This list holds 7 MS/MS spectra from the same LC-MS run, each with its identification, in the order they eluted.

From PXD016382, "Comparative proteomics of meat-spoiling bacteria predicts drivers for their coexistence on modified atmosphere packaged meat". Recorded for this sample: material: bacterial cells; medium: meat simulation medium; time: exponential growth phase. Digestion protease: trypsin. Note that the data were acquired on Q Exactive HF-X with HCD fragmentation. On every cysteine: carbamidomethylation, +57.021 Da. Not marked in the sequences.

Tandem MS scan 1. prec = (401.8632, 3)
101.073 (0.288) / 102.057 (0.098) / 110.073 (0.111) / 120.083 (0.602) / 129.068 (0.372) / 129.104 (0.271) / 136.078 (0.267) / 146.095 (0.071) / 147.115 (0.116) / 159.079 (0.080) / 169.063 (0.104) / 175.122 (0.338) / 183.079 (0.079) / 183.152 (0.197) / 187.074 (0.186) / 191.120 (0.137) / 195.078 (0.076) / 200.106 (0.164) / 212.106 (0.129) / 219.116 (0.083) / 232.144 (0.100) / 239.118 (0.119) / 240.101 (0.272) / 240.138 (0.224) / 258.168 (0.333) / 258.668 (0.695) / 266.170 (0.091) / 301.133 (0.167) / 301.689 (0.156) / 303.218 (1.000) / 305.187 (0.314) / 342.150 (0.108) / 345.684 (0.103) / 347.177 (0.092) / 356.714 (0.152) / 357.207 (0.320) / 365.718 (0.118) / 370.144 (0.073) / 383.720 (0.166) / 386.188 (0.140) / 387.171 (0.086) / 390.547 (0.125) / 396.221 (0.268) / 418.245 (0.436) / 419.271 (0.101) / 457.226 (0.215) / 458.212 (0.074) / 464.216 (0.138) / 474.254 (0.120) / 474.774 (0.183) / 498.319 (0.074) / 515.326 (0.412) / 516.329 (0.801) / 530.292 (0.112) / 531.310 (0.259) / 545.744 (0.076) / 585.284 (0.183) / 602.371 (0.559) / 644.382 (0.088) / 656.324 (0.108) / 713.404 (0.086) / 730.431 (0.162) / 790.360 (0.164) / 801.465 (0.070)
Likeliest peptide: IYHNEEWGR
Reliability: 90%
Annotation: 175.122 is y(1), 232.144 is y(2), 790.360 is y(6), 464.216 is y(7)²⁺, 545.744 is y(8)²⁺, 387.171 is y(6)-NH3²⁺, 102.057 is E immonium, 110.073 is H immonium, 136.078 is Y immonium
Probably mixed in: QQFAQAIDKR, charge 3, m/z 402.23; its peaks: 303.218 is y(2), 418.245 is y(3), 602.371 is y(5), 730.431 is y(6), 801.465 is y(7)

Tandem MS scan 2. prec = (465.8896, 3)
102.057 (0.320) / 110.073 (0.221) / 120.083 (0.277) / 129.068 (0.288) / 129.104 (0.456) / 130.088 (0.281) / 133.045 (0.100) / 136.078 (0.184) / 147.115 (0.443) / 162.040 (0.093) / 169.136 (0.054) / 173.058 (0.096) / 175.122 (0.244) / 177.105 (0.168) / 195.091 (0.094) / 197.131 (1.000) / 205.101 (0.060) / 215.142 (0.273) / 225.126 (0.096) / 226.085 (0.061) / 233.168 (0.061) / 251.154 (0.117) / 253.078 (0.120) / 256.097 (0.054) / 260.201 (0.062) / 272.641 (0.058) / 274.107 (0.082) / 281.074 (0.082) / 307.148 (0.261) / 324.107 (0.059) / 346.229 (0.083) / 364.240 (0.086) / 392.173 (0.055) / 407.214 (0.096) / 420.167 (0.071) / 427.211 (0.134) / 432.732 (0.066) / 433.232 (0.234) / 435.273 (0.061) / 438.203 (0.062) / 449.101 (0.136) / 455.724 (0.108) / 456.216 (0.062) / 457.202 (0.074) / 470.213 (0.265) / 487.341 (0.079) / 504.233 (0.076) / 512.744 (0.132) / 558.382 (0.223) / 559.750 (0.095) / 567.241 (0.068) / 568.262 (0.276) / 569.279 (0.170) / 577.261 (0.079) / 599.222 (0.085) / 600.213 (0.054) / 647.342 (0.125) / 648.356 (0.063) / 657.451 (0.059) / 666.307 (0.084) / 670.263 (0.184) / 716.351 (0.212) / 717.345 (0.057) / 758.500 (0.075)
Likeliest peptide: EIENGHFVYCK
Reliability: 99%
Annotation: 147.115 is y(1), 307.148 is y(2), 470.213 is y(3), 569.279 is y(4), 716.351 is y(5), 427.211 is y(6)²⁺, 455.724 is y(7)²⁺, 512.744 is y(8)²⁺, 577.261 is y(9)²⁺, 129.104 is y(1)-H2O, 130.088 is y(1)-NH3, 504.233 is y(8)-NH3²⁺, 568.262 is y(9)-H2O²⁺, 225.126 is b(2)-H2O, 102.057 is a(1), 215.142 is a(2), 110.073 is H immonium, 120.083 is F immonium, 133.045 is C(cam) immonium, 136.078 is Y immonium

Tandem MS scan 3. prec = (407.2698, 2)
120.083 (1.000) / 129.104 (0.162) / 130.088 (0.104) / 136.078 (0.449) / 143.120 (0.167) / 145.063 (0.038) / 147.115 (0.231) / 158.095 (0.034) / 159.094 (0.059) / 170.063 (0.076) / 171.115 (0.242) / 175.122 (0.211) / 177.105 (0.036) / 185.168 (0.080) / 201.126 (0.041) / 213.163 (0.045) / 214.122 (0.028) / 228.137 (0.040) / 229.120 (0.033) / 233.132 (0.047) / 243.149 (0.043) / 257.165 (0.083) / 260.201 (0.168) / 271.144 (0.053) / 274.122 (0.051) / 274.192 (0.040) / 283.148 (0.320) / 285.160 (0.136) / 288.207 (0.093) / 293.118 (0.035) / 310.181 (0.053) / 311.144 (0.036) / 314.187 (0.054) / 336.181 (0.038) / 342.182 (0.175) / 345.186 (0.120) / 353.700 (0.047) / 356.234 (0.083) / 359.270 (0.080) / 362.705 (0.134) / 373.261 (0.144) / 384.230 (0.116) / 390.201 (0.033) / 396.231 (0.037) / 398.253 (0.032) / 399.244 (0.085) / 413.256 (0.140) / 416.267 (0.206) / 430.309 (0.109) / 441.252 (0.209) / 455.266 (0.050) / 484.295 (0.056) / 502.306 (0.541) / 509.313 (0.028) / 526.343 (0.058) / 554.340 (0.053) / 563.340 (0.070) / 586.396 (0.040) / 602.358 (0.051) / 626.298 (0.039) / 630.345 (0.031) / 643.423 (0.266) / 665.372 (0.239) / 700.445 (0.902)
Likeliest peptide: LGGGVAVIK
Reliability: 99%
Annotation: 147.115 is y(1), 260.201 is y(2), 359.270 is y(3), 430.309 is y(4), 586.396 is y(6), 643.423 is y(7), 700.445 is y(8), 171.115 is b(2), 228.137 is b(3), 285.160 is b(4), 384.230 is b(5), 455.266 is b(6), 554.340 is b(7), 129.104 is y(1)-H2O, 130.088 is y(1)-NH3, 143.120 is a(2), 257.165 is a(4), 356.234 is a(5), 526.343 is a(7), 214.122 is internal GGV, 271.144 is internal GGGV

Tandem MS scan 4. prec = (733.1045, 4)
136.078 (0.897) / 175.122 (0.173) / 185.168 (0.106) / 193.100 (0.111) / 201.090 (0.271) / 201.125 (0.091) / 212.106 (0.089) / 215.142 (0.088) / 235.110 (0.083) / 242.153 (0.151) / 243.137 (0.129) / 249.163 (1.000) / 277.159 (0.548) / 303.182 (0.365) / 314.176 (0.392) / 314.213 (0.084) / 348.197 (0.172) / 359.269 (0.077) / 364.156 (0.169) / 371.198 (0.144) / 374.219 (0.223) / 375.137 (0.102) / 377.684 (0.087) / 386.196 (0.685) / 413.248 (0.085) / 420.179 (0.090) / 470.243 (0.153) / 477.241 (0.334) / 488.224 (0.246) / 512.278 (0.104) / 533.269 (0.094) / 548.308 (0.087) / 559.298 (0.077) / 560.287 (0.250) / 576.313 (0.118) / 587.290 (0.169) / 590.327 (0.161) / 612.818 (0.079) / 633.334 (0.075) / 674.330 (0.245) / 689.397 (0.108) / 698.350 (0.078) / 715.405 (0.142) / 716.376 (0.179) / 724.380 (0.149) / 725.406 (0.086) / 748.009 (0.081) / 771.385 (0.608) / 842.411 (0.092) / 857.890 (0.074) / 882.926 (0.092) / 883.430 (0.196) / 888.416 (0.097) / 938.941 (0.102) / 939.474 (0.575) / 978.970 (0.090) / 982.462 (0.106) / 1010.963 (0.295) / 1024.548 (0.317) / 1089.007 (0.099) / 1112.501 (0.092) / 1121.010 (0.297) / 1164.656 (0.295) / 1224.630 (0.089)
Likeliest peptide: IYAELVGYGSTGDAHHM(ox)TAPAPNGEGAAR
Reliability: 90%
Annotation: 175.122 is y(1), 374.219 is y(4), 560.287 is y(6), 674.330 is y(7), 771.385 is y(8), 386.196 is y(8)²⁺, 939.474 is y(10), 470.243 is y(10)²⁺, 888.416 is y(18)²⁺, 938.941 is y(19)²⁺, 1010.963 is y(21)²⁺, 1121.010 is y(23)²⁺, 277.159 is b(2), 348.197 is b(3), 477.241 is b(4), 590.327 is b(5), 689.397 is b(6), 377.684 is y(8)-NH3²⁺, 1089.007 is y(23)-CH4SO²⁺, 1112.501 is y(23)-NH3²⁺, 249.163 is a(2), 201.090 is internal AE, 212.106 is internal PN, 215.142 is internal EL-CO, 235.110 is internal YA, 243.137 is internal EL, 314.176 is internal AEL, 364.156 is internal YAE, 413.248 is internal AELV, 136.078 is Y immonium

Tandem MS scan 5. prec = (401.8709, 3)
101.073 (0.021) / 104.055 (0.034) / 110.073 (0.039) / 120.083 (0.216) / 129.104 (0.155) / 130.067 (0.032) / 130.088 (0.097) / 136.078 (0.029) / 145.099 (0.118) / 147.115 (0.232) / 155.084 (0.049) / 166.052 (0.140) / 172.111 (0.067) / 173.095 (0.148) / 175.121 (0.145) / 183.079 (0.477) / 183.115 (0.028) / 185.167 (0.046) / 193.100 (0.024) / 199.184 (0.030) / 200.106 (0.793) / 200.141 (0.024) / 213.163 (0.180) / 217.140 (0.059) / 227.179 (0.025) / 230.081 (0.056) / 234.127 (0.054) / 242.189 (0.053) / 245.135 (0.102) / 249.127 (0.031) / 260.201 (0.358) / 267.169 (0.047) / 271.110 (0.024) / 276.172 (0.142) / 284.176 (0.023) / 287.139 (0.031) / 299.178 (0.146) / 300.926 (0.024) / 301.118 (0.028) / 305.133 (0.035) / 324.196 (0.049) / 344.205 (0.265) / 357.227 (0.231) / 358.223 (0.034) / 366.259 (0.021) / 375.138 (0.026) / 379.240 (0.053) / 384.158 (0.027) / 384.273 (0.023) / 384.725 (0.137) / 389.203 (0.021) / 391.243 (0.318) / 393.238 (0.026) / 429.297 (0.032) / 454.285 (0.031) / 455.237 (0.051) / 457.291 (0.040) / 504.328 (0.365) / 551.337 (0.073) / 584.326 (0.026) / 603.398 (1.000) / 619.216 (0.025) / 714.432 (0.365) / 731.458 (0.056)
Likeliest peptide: NFFEDPGLHK
Reliability: 90%
Annotation: 147.115 is y(1), 284.176 is y(2), 454.285 is y(4), 551.337 is y(5), 276.172 is y(5)²⁺, 129.104 is y(1)-H2O, 130.088 is y(1)-NH3, 389.203 is y(7)-H2O²⁺, 234.127 is a(2), 110.073 is H immonium, 120.083 is F immonium
Probably mixed in: AQVLMLK, charge 2, m/z 401.75; its peaks: 200.106 is b(2), 260.201 is y(2), 299.178 is b(3), 391.243 is y(3), 504.328 is y(4), 603.398 is y(5), 731.458 is y(6)

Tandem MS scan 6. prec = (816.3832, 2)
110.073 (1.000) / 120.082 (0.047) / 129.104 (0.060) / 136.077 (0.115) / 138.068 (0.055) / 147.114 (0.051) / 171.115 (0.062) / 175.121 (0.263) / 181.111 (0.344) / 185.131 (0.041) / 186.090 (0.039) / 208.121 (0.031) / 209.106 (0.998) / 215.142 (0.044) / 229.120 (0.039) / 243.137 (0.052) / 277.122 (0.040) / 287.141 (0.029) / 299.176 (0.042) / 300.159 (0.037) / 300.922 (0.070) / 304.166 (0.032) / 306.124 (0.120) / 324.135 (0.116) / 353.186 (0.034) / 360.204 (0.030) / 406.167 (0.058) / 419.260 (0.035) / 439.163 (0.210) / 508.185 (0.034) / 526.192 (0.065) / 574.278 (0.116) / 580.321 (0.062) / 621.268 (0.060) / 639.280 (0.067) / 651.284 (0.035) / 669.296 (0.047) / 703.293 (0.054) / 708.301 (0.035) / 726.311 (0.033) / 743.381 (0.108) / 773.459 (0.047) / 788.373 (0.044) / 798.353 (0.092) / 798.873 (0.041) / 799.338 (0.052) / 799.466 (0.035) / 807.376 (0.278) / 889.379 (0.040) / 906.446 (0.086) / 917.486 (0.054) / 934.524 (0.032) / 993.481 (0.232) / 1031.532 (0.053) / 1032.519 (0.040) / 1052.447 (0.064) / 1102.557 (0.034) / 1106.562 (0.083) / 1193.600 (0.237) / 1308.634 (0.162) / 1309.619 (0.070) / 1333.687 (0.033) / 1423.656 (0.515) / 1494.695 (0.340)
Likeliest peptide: HADDSLSYYYLER
Reliability: 99%
Annotation: 175.121 is y(1), 304.166 is y(2), 580.321 is y(4), 743.381 is y(5), 906.446 is y(6), 993.481 is y(7), 1106.562 is y(8), 1193.600 is y(9), 1308.634 is y(10), 1423.656 is y(11), 1494.695 is y(12), 209.106 is b(2), 324.135 is b(3), 439.163 is b(4), 526.192 is b(5), 639.280 is b(6), 726.311 is b(7), 889.379 is b(8), 1052.447 is b(9), 287.141 is y(2)-NH3, 306.124 is b(3)-H2O, 508.185 is b(5)-H2O, 621.268 is b(6)-H2O, 708.301 is b(7)-H2O, 181.111 is a(2), 807.376 is precursor-H2O²⁺, 215.142 is internal LE-CO, 243.137 is internal LE, 110.073 is H immonium, 136.077 is Y immonium

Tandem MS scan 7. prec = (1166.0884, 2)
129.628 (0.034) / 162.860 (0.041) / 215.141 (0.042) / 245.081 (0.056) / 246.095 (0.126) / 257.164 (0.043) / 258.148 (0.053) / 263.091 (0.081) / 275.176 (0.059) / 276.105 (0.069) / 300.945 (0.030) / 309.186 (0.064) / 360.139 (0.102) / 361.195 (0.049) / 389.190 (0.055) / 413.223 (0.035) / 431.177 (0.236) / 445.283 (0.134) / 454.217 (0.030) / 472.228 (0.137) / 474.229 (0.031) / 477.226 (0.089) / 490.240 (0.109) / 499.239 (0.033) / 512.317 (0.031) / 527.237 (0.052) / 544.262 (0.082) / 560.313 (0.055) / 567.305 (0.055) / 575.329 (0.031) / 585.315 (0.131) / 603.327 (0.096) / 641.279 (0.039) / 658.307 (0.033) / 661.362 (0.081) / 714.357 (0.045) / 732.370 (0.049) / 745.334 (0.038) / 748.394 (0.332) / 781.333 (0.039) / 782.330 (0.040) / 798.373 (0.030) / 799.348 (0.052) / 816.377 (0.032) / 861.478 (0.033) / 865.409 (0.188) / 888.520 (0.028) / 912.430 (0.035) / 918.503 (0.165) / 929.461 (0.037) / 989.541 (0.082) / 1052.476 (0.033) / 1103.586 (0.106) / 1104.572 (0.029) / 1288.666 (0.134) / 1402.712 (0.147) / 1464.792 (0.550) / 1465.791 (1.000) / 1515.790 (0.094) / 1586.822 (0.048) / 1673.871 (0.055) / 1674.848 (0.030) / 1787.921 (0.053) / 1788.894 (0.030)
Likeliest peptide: NMNALNSALNGQNAGISTDGIQK
Reliability: 99%
Annotation: 275.176 is y(2), 445.283 is y(4), 560.313 is y(5), 661.362 is y(6), 748.394 is y(7), 861.478 is y(8), 918.503 is y(9), 989.541 is y(10), 1103.586 is y(11), 1288.666 is y(13), 1402.712 is y(14), 1515.790 is y(15), 1586.822 is y(16), 1673.871 is y(17), 1787.921 is y(18), 246.095 is b(2), 360.139 is b(3), 431.177 is b(4), 544.262 is b(5), 658.307 is b(6), 745.334 is b(7), 816.377 is b(8), 929.461 is b(9), 257.164 is y(2)-H2O, 258.148 is y(2)-NH3, 527.237 is b(5)-NH3, 641.279 is b(6)-NH3, 798.373 is b(8)-H2O, 799.348 is b(8)-NH3, 912.430 is b(9)-NH3, 413.223 is internal NALN